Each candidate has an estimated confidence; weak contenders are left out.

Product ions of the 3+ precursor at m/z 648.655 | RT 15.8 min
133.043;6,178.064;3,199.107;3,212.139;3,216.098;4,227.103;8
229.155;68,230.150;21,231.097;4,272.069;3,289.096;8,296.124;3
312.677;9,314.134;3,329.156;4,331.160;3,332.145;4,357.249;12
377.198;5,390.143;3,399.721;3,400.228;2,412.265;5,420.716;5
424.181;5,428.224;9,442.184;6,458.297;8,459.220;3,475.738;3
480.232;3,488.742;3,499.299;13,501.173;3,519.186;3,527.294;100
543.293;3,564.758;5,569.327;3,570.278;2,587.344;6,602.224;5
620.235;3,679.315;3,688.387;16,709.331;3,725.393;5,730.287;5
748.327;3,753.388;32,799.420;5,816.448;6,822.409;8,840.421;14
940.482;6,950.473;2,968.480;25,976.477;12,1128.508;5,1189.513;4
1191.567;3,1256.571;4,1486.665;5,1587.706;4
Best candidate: DGRVVPESQC(+57.02)QTETKPL
Conf.: secure, 99%
Modified residues: carbamidomethylation on C10 | Bonds covered: 13 of 16 | Protein: ADAMTS-like protein 2 (Adamtsl2, Q7TSK7) | Peptide ends: one end was not made by the enzyme | Order taken from the database: D1-R3, P16-L17
Peaks accounted for:
- y2, 229.155
- y3, 357.249
- y4, 458.297
- y5, 587.344
- y6, 688.387
- y7, 816.448
- y8, 976.477
- y8^2+, 488.742
- y10, 1191.567
- y12^2+, 709.331
- b3, 329.156
- b4, 428.224
- b5, 527.294
- b6^2+, 312.677
- b7, 753.388
- b7^2+, 377.198
- b8, 840.421
- b8^2+, 420.716
- b9, 968.480
- b10, 1128.508
- b10^2+, 564.758
- b11, 1256.571
- b12^2+, 679.315
- b13, 1486.665
- b14, 1587.706
- y5-H2O, 569.327
- y7-NH3, 799.420
- y7-H2O^2+, 399.721
- y8-NH3^2+, 480.232
- b8-H2O, 822.409
- b9-H2O, 950.473
- b9-H2O^2+, 475.738
- a4, 400.228
- a5, 499.299
- a7, 725.393
- a9, 940.482
- int(PE-CO), 199.107
- int(TK-H2O), 212.139
- int(SQ), 216.098
- int(PE), 227.103
- int(TK), 230.150
- int(TE), 231.097
- int(QC(+57.02)), 289.096
- int(PES-H2O), 296.124
- int(PES), 314.134
- int(TET), 332.145
- int(C(+57.02)QT), 390.143
- int(GRVV), 412.265
- int(C(+57.02)QTE), 519.186
- int(PESQC(+57.02)), 602.224
- int(PESQC(+57.02)Q), 730.287
- imm. C(cam), 133.043

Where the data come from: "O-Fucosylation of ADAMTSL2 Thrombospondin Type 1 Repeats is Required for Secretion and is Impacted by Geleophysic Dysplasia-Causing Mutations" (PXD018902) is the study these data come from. The sample was prepared from Mus musculus. The sample: strain: HEK293T (expression host); material: purified recombinant ADAMTSL2-Myc-6xHis protein. Proteins were digested with chymotrypsin. How were the spectra acquired? On Q Exactive, using HCD.